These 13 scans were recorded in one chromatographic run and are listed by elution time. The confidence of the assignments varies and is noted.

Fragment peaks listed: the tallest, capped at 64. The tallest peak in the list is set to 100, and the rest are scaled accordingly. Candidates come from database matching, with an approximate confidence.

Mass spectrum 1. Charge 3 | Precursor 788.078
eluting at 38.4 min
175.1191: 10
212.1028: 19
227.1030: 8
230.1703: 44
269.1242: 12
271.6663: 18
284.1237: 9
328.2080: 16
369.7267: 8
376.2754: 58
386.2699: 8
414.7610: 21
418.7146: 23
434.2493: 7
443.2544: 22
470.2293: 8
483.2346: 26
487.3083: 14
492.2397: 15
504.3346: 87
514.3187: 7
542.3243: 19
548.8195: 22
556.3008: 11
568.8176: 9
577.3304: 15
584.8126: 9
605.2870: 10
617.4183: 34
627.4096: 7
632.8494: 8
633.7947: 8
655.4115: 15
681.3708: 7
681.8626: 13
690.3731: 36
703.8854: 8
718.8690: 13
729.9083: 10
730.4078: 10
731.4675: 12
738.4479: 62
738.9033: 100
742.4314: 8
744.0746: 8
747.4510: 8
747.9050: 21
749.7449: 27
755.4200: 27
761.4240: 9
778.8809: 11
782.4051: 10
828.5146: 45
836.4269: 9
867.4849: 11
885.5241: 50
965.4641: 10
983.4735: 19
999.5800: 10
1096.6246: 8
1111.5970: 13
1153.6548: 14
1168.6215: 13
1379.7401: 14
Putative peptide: [TMT6plex]-RSS[Phospho]ITEPEGPNGPNIQK[TMT6plex] (confidence 65%) or [TMT6plex]-RS[Phospho]SITEPEGPNGPNIQK[TMT6plex] (confidence 35%)
Peak assignments (first sequence): 212.10 (PN internal); 227.10 (EP internal); 230.17 (intact tag); 269.12 (GPN internal); 271.67 (b3-H3PO4(2+)); 284.12 (PEG internal); 328.21 (b4-H3PO4(2+)); 376.28 (y1); 386.27 (b1); 414.76 (y5(2+)); 418.71 (b5-H2O(2+)); 443.25 (b6-H3PO4(2+)); 483.23 (b6-H2O(2+)); 487.31 (y2-NH3); 492.24 (b6(2+)); 504.33 (y2); 542.32 (b3-H3PO4); 548.82 (y8(2+)); 556.30 (b8-H3PO4(2+)); 568.82 (y9-NH3(2+)); 577.33 (y9(2+)); 584.81 (b9-H3PO4(2+)); 605.29 (b8(2+)); 617.42 (y3); 632.85 (y10-H2O(2+)); 633.79 (b9(2+)); 655.41 (b4-H3PO4); 681.37 (y11-H2O(2+)); 681.86 (y11-NH3(2+)); 690.37 (y11(2+)); 718.87 (b12-H3PO4(2+)); 731.47 (y4); 755.42 (parent-H3PO4(3+)); 782.41 (parent-NH3(3+)); 828.51 (y5); 836.43 (b5-H2O); 885.52 (y6); 965.46 (b6-H2O); 983.47 (b6); 999.58 (y7); 1096.62 (y8); 1111.60 (b8-H3PO4); 1153.65 (y9); 1168.62 (b9-H3PO4); 1379.74 (y11)

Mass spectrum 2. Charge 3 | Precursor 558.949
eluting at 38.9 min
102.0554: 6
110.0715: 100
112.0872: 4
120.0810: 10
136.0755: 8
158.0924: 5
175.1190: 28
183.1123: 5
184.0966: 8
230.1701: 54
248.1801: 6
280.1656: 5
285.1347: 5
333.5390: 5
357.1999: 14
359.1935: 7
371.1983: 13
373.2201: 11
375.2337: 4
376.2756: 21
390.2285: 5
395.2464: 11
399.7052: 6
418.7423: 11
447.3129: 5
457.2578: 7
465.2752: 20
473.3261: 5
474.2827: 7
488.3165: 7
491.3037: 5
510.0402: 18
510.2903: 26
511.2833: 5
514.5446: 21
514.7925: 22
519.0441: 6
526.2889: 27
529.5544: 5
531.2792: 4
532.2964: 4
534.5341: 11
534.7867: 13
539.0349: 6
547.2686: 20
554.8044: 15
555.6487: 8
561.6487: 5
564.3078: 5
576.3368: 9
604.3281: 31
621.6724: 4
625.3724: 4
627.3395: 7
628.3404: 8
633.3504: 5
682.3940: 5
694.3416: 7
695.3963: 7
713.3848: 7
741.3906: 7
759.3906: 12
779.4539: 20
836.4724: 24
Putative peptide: [TMT6plex]-TGS[Phospho]FHGPGHLSLR (confidence 95%)
Calculated monoisotopic mass: 1673.8242 Da | Taxon: Mus musculus | Residues whose order the peaks leave open: T1-H5, S11-L12
Peak assignments: 110.07 (imm. H); 112.09 (imm. R-NH3); 120.08 (imm. F); 158.09 (y1-NH3); 175.12 (y1); 230.17 (intact tag); 285.13 (FH internal); 371.20 (b5-H3PO4(2+)); 375.23 (y3); 390.23 (y7(2+)); 399.71 (b6-H3PO4(2+)); 418.74 (y8(2+)); 457.26 (b3-H3PO4); 488.32 (y4); 526.29 (parent-H3PO4(3+)); 604.33 (b4-H3PO4); 625.37 (y5); 682.39 (y6); 741.39 (b5-H3PO4); 779.45 (y7); 836.47 (y8)

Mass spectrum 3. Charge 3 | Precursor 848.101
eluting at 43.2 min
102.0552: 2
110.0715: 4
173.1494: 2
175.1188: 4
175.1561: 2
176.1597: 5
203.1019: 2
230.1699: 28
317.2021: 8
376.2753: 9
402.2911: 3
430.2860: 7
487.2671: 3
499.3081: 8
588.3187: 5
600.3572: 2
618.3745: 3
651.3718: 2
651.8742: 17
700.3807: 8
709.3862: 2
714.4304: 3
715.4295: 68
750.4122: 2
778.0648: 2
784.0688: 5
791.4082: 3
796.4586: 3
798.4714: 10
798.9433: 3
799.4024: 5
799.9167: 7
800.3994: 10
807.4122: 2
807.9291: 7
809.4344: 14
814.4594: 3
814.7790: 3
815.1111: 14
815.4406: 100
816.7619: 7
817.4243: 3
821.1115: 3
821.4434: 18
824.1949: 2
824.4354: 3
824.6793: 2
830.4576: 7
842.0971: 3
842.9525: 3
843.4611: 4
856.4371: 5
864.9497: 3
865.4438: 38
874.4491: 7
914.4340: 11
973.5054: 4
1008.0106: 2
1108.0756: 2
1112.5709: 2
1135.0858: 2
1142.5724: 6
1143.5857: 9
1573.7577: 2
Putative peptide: [TMT6plex]-SIS[Phospho]TC[Carbamidomethyl]GPLDK[TMT6plex]DDPGGQK[TMT6plex] (confidence 95%)
Calculated monoisotopic mass: 2541.2755 Da | Taxon: Mus musculus | Residues whose order the peaks leave open: T4-G6, P7-L8, G14-Q16
Peak assignments: 230.17 (intact tag); 317.20 (b1); 376.28 (y1); 402.29 (a2); 430.29 (b2); 499.31 (b3-H3PO4); 588.32 (DK[TMT6plex]D internal); 600.36 (b4-H3PO4); 618.37 (y4); 651.87 (y8(2+)); 700.38 (y9-H2O(2+)); 709.39 (y9(2+)); 715.43 (y5); 750.41 (b10-H3PO4(2+)); 799.40 (b10(2+)); 807.93 (b11-H3PO4(2+)); 814.46 (y11(2+)); 815.44 (parent-H3PO4(3+)); 830.46 (y6); 842.10 (parent-H2O(3+)); 865.44 (b12-H3PO4(2+)); 914.43 (b12(2+)); 973.51 (y14(2+)); 1008.01 (y15-H3PO4(2+)); 1142.57 (b9-H3PO4)

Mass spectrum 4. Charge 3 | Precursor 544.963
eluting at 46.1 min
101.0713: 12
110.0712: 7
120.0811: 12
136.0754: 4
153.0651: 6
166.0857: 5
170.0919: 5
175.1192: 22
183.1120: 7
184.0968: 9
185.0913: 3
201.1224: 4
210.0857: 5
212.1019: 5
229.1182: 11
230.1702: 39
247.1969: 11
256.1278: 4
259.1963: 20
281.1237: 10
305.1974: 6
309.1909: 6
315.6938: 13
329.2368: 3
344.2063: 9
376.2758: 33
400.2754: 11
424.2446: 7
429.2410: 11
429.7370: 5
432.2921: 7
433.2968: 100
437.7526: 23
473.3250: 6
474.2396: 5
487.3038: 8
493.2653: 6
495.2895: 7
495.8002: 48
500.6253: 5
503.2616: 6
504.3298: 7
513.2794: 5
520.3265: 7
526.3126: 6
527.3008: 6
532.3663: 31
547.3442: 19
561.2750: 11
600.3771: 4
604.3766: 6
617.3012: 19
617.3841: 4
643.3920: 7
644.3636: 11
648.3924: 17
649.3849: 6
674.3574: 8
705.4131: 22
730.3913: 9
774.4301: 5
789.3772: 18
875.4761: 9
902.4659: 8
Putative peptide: [TMT6plex]-VAFTGS[Phospho]TQVGK[TMT6plex] (confidence 75%) or [TMT6plex]-VAFTGST[Phospho]QVGK[TMT6plex] (confidence 20%)
Taxon: Mus musculus
Peak assignments (first sequence): 101.07 (imm. Q); 120.08 (imm. F); 230.17 (intact tag); 329.24 (b1); 376.28 (y1); 400.28 (b2); 433.30 (y2); 532.37 (y3); 547.34 (b3); 617.30 (y9(2+)); 643.39 (y4-NH3); 648.39 (b4); 705.41 (b5); 774.43 (b6-H3PO4); 875.48 (b7-H3PO4)

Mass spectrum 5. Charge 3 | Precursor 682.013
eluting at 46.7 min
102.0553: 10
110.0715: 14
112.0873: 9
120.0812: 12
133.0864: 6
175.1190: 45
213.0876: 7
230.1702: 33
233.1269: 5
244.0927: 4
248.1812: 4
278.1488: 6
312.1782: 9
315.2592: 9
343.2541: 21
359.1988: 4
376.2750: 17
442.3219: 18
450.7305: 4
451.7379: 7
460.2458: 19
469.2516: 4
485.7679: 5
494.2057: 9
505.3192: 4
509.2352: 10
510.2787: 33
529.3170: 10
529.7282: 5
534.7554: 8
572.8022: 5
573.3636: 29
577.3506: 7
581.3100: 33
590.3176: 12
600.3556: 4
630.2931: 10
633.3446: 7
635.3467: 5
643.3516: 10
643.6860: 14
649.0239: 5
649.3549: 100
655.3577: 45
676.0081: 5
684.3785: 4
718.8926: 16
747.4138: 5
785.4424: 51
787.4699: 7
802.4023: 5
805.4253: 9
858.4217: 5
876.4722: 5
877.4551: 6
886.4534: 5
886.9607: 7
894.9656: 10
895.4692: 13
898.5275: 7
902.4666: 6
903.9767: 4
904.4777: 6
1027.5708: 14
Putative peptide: [TMT6plex]-IVMPDLEPSRS[Phospho]PTHR (confidence 95%)
Calculated monoisotopic mass: 2043.0176 Da | Taxon: Mus musculus | Residues whose order the peaks leave open: P4-D5, P8-R10, P12-T13
Peak assignments: 102.06 (imm. E); 110.07 (imm. H); 112.09 (imm. R-NH3); 175.12 (y1); 213.09 (PD internal); 230.17 (intact tag); 312.18 (y2); 315.26 (a1); 343.25 (b1); 442.32 (b2); 460.25 (y8-H3PO4(2+)); 509.24 (y8(2+)); 510.28 (y4); 573.36 (b3); 581.31 (y10-H3PO4(2+)); 630.29 (y10(2+)); 649.35 (parent-H3PO4(3+)); 676.01 (parent-H2O(3+)); 684.38 (b10(2+)); 718.89 (b11-H3PO4(2+)); 785.44 (b5); 802.40 (y14-H3PO4(2+)); 858.42 (b13-NH3(2+)); 898.53 (b6); 1027.57 (b7)

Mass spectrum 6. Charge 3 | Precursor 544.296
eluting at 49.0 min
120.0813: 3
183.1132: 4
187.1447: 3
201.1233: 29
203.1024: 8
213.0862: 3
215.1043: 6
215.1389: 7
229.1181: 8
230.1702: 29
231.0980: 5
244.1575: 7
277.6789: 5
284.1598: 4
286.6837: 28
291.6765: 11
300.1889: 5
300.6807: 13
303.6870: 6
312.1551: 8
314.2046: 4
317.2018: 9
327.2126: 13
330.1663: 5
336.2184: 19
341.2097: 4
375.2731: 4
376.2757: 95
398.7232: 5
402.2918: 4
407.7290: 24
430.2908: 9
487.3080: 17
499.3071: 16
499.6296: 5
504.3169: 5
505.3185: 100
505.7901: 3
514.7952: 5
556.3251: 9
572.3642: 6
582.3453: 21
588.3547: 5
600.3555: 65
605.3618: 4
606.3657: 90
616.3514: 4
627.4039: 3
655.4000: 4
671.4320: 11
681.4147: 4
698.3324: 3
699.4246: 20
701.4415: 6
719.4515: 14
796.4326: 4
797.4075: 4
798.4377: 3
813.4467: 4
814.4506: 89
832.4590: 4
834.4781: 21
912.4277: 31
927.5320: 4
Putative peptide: [TMT6plex]-SIS[Phospho]TVDLTEK[TMT6plex] (confidence 95%)
Calculated monoisotopic mass: 1629.8632 Da | Taxon: Mus musculus | Residues whose order the peaks leave open: S3-T4
Peak assignments: 183.11 (TV-H2O internal); 187.14 (LT-CO internal); 201.12 (TV internal); 203.10 (TE-CO internal); 213.09 (TE-H2O internal); 215.10 (VD internal); 215.14 (LT internal); 229.12 (DL internal); 230.17 (intact tag); 231.10 (TE internal); 244.16 (y2-H2O(2+)); 303.69 (y3(2+)); 312.16 (DLT-H2O internal); 317.20 (b1); 330.17 (DLT internal); 376.28 (y1); 402.29 (a2); 430.29 (b2); 487.31 (y2-H2O); 499.31 (b3-H3PO4); 505.32 (y2); 588.35 (y3-H2O); 600.36 (b4-H3PO4); 606.37 (y3); 698.33 (b4); 699.42 (b5-H3PO4); 701.44 (y4-H2O); 719.45 (y4); 797.41 (b5); 814.45 (b6-H3PO4); 834.48 (y5); 912.43 (b6); 927.53 (b7-H3PO4)

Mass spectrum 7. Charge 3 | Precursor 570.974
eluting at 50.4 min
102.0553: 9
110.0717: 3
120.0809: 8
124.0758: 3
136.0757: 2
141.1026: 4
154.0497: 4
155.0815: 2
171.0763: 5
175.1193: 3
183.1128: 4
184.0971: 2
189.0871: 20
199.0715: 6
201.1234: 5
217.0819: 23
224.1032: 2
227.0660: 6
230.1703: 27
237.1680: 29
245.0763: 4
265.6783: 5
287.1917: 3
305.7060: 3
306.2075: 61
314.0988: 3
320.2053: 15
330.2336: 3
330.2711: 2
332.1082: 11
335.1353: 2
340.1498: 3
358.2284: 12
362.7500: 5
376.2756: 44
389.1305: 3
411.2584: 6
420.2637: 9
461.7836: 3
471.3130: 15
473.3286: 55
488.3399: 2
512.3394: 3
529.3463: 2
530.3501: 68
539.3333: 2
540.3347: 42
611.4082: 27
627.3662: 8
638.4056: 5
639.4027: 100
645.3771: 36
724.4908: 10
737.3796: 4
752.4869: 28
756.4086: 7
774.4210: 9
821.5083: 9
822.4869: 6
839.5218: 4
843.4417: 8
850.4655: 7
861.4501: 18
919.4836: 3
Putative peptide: [TMT6plex]-GALS[Phospho]VISEDGPK[TMT6plex] (confidence 99%)
Calculated monoisotopic mass: 1709.9007 Da | Taxon: Mus musculus | Residues whose order the peaks leave open: S4-V5
Peak assignments: 102.06 (imm. E); 155.08 (GP internal); 183.11 (IS-H2O internal); 189.09 (SE-CO internal); 199.07 (SE-H2O internal); 201.12 (IS internal); 217.08 (SE internal); 227.07 (ED-H2O internal); 230.17 (intact tag); 237.17 (y2(2+)); 245.08 (ED internal); 265.68 (y3(2+)); 287.19 (b1); 314.10 (SED-H2O internal); 330.23 (a2); 332.11 (SED internal); 358.23 (b2); 376.28 (y1); 389.13 (SEDG internal); 471.31 (b3); 473.33 (y2); 512.34 (y3-H2O); 530.35 (y3); 540.33 (b4-H3PO4); 627.37 (y4-H2O); 639.40 (b5-H3PO4); 645.38 (y4); 737.38 (b5); 752.49 (b6-H3PO4); 756.41 (y5-H2O); 774.42 (y5); 839.52 (b7-H3PO4); 843.44 (y6-H2O); 850.47 (b6); 861.45 (y6); 919.48 (b7-H2O)

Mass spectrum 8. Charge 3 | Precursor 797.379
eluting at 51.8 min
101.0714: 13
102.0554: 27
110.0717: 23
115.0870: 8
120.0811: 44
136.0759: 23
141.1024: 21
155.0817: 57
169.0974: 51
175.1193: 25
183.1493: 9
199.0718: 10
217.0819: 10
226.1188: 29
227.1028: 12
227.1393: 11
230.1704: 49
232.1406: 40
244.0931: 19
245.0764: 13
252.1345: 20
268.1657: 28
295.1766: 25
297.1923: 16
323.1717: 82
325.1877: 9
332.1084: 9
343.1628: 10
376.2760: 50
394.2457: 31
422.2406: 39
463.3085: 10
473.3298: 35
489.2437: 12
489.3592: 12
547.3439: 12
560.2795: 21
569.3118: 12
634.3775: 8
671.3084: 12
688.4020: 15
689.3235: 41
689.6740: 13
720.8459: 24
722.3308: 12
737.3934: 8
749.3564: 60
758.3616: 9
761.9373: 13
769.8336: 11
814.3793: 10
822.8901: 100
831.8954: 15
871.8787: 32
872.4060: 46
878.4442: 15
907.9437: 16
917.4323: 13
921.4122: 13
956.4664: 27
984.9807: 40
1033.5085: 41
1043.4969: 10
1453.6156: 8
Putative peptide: [Acetyl]-ALPGPAVFGPGSRGS[Phospho]LDEAGAEGR (confidence 70%) or [Acetyl]-ALPGPAVFGPGS[Phospho]RGSLDEAGAEGR (confidence 30%)
Taxon: Mus musculus
Peak assignments (first sequence): 102.06 (imm. E); 120.08 (imm. F); 175.12 (y1); 226.12 (GPA internal); 227.14 (b2); 232.14 (y2); 252.13 (PGP internal); 268.17 (LPG internal); 323.17 (PGPA internal); 325.19 (GPAV internal); 422.24 (PGPAV internal); 489.24 (y5); 560.28 (y6); 569.31 (PGPAVF internal); 671.31 (y7-H2O); 689.32 (y7); 720.85 (y15-H3PO4(2+)); 749.36 (y16-H3PO4(2+)); 769.83 (y15(2+)); 822.89 (y17-H3PO4(2+)); 871.88 (y17(2+)); 907.94 (y19-H3PO4(2+)); 917.43 (y9); 921.41 (y18(2+)); 956.47 (y20-H3PO4(2+)); 984.98 (y21-H3PO4(2+)); 1033.51 (y22-H3PO4(2+))

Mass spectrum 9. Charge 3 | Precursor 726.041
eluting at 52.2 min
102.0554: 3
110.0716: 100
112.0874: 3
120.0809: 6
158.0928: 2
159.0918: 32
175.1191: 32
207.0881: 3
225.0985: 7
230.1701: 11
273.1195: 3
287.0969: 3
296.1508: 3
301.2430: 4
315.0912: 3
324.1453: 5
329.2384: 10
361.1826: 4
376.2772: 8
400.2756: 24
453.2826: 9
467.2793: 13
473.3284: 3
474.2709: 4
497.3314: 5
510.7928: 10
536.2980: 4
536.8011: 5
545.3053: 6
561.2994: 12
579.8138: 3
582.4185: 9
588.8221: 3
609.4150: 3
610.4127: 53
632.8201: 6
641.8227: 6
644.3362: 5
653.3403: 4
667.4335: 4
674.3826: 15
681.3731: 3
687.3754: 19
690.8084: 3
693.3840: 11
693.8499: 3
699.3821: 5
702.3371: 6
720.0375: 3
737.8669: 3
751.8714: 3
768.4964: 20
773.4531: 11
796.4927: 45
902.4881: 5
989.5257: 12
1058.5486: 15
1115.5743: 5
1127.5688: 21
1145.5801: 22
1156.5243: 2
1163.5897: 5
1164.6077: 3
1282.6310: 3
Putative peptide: [TMT6plex]-VAPLWHSS[Phospho]SEVLSLADR (confidence 98%)
Calculated monoisotopic mass: 2175.0928 Da | Taxon: Mus musculus | Residues whose order the peaks leave open: A15-D16
Peak assignments: 102.06 (imm. E); 110.07 (imm. H); 112.09 (imm. R-NH3); 158.09 (y1-NH3); 159.09 (imm. W); 175.12 (y1); 207.09 (HS-H2O internal); 225.10 (HS internal); 230.17 (intact tag); 273.12 (y2-NH3); 296.15 (WH-CO internal); 301.24 (a1); 324.15 (WH internal); 329.24 (b1); 361.18 (y3); 400.28 (b2); 467.28 (b6(2+)); 474.27 (y4); 497.33 (b3); 510.79 (b7(2+)); 545.31 (b8-H3PO4(2+)); 561.30 (y5); 582.42 (a4); 588.82 (b9-H3PO4(2+)); 610.41 (b4); 641.82 (y12-H3PO4(2+)); 653.34 (b10-H3PO4(2+)); 674.38 (y6); 690.81 (y12(2+)); 693.38 (parent-H3PO4(3+)); 702.34 (b10(2+)); 720.04 (parent-H2O(3+)); 751.87 (b11(2+)); 768.50 (a5); 773.45 (y7); 796.49 (b5); 902.49 (y8); 989.53 (y9); 1058.55 (y10-H3PO4); 1145.58 (y11-H3PO4); 1156.52 (y10); 1282.63 (y12-H3PO4)

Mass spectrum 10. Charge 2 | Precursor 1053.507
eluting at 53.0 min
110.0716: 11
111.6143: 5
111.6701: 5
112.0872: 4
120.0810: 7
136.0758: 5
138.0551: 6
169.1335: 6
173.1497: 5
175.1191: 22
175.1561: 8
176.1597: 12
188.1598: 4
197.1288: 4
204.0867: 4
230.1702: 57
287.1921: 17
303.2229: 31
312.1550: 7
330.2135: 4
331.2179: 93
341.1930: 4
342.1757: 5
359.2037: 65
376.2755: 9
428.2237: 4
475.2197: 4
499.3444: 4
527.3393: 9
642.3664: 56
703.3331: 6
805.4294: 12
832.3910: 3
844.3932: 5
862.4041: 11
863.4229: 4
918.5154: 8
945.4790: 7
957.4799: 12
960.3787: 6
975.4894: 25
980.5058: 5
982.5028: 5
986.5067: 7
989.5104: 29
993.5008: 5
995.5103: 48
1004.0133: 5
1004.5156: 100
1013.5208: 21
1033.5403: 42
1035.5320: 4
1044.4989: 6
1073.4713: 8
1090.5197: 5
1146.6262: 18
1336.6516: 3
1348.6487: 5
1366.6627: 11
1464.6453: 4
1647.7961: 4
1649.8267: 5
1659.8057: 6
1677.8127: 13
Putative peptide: [TMT6plex]-TPVDYIDLPYSSS[Phospho]PSR (confidence 95%)
Calculated monoisotopic mass: 2104.9921 Da | Taxon: Mus musculus | Residues whose order the peaks leave open: P2-V3, P9-S13, P14-S15
Peak assignments: 112.09 (imm. R-NH3); 136.08 (imm. Y); 169.13 (PV-CO internal); 175.12 (y1); 197.13 (PV internal); 230.17 (intact tag); 303.22 (a1); 312.16 (PVD internal); 331.22 (b1); 341.19 (y3-H2O); 342.18 (y3-NH3); 359.20 (y3); 428.22 (y4-H3PO4); 475.22 (PVDY internal); 499.34 (a3); 527.34 (b3); 642.37 (b4); 703.33 (PVDYID internal); 805.43 (b5); 862.40 (y8-H3PO4); 918.52 (b6); 960.38 (y8); 975.49 (y9-H3PO4); 1004.52 (parent-H3PO4(2+)); 1033.54 (b7); 1044.50 (parent-H2O(2+)); 1073.47 (y9); 1090.52 (y10-H3PO4); 1146.63 (b8); 1366.66 (y12-H3PO4); 1464.65 (y12); 1649.83 (b13-H3PO4); 1677.81 (y15-H3PO4)

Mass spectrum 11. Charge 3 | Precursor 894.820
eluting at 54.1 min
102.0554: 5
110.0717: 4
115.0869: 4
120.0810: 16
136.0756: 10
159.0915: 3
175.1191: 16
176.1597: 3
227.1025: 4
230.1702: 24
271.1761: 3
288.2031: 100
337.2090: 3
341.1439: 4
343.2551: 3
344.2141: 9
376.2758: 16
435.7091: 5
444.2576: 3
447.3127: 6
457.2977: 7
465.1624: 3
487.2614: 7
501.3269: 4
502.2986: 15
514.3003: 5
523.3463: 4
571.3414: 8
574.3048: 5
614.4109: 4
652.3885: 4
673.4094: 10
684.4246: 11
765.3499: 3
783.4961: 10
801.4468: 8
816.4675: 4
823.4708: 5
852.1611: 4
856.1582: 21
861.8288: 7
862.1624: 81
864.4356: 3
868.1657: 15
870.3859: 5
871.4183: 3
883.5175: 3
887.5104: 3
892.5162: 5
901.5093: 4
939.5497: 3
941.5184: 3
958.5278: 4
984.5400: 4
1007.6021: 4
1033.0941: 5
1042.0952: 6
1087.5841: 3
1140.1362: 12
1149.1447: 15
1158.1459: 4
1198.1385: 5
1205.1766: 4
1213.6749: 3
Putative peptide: [TMT6plex]-NLNLVSS[Phospho]TASIK[TMT6plex]DLADVDLR (confidence 50%) or [TMT6plex]-NLNLVS[Phospho]STASIK[TMT6plex]DLADVDLR (confidence 45%)
Taxon: Mus musculus
Peak assignments (first sequence): 175.12 (y1); 230.17 (intact tag); 271.18 (y2-NH3); 288.20 (y2); 344.21 (b1); 457.30 (b2); 502.30 (y4); 571.34 (b3); 673.41 (SIK[TMT6plex]D internal); 684.42 (b4); 783.50 (b5); 801.45 (y7); 823.47 (y13(2+)); 862.16 (parent-H3PO4(3+)); 892.52 (b13-H3PO4(2+)); 939.55 (b7-H3PO4); 1042.10 (b16-H3PO4(2+)); 1149.14 (b18-H3PO4(2+)); 1198.14 (b18(2+))

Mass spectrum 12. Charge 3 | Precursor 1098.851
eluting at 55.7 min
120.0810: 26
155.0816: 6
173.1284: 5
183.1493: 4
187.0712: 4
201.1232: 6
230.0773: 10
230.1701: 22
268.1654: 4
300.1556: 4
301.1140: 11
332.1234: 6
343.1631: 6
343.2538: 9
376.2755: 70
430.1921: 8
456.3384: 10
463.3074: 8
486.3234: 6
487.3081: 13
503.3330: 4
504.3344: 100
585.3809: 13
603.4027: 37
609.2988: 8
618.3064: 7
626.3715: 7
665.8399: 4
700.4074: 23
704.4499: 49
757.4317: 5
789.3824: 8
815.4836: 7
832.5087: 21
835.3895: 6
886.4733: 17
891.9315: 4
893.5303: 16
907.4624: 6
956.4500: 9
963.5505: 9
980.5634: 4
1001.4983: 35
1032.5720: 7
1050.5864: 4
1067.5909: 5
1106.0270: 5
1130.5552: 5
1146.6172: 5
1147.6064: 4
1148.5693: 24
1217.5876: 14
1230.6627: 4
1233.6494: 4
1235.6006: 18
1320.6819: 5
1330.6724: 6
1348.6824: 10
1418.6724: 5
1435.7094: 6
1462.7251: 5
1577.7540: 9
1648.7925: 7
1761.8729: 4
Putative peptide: [TMT6plex]-LLEDGEDFSLNDALDSSNS[Phospho]MQTVQK[TMT6plex] (confidence 75%) or [TMT6plex]-LLEDGEDFSLNDALDSS[Phospho]NSMQTVQK[TMT6plex] (confidence 20%)
Taxon: Mus musculus
Peak assignments (first sequence): 120.08 (imm. F); 173.13 (SL-CO internal); 187.07 (GE internal); 201.12 (SL internal); 230.08 (ND internal); 230.17 (intact tag); 300.16 (DAL internal); 301.11 (NDA internal); 343.16 (LND internal); 343.25 (b1); 376.28 (y1); 430.19 (SLND internal); 456.34 (b2); 486.32 (y2-H2O); 487.31 (y2-NH3); 504.33 (y2); 585.38 (b3); 603.40 (y3); 700.41 (b4); 704.45 (y4); 757.43 (b5); 815.48 (y5-NH3); 832.51 (y5); 886.47 (b6); 963.55 (y6); 1001.50 (b7); 1032.57 (y7-H3PO4); 1130.56 (y7); 1146.62 (y8-H3PO4); 1148.57 (b8); 1217.59 (b9-H2O); 1233.65 (y9-H3PO4); 1235.60 (b9); 1320.68 (y10-H3PO4); 1330.67 (b10-H2O); 1348.68 (b10); 1435.71 (y11-H3PO4); 1462.73 (b11); 1577.75 (b12); 1648.79 (b13); 1761.87 (b14)

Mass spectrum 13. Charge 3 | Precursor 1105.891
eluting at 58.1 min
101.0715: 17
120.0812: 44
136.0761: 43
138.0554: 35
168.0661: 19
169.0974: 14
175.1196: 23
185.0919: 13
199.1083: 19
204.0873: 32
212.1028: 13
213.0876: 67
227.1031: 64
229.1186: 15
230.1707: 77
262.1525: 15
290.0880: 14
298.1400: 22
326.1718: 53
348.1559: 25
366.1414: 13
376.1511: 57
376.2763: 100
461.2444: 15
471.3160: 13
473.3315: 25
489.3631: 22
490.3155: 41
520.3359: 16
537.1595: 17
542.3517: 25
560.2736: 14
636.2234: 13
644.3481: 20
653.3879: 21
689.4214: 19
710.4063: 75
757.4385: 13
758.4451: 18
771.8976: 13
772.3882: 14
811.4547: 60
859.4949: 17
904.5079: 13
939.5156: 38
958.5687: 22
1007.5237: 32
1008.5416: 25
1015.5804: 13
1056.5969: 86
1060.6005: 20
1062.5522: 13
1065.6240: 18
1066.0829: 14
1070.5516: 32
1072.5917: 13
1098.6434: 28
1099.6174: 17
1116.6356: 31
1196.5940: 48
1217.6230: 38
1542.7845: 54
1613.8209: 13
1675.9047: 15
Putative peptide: [TMT6plex]-QLAFS[Phospho]TVGTPDYIAPEVFMQTGYNK[TMT6plex] (confidence 90%) or [TMT6plex]-QLAFST[Phospho]VGTPDYIAPEVFMQTGYNK[TMT6plex] (confidence 10%)
Calculated monoisotopic mass: 3314.6340 Da | Taxon: Mus musculus | Residues whose order the peaks leave open: Q1-L2, S5-I13, P15-V17
Peak assignments (first sequence): 101.07 (imm. Q); 120.08 (imm. F); 136.08 (imm. Y); 169.10 (AP internal); 185.09 (PD-CO internal); 199.11 (TP internal); 213.09 (PD internal); 227.10 (PE internal); 229.12 (EV internal); 230.17 (intact tag); 298.14 (APE internal); 326.17 (PEV internal); 376.15 (PDY internal); 376.28 (y1); 471.32 (b2); 490.32 (y2); 542.35 (b3); 560.27 (PDYIA internal); 653.39 (y3); 689.42 (b4); 710.41 (y4); 758.45 (b5-H3PO4); 771.90 (y11(2+)); 811.45 (y5); 859.49 (b6-H3PO4); 939.52 (y6); 958.57 (b7-H3PO4); 1015.58 (b8-H3PO4); 1070.55 (y7); 1116.64 (b9-H3PO4); 1196.59 (b9-H2O); 1217.62 (y8); 1542.78 (y11); 1613.82 (y12); 1675.90 (b14-H3PO4)

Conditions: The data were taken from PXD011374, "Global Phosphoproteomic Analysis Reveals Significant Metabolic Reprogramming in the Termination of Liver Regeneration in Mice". Derived from Mus musculus. For digestion, trypsin was used. Instrument: Q Exactive Plus, HCD.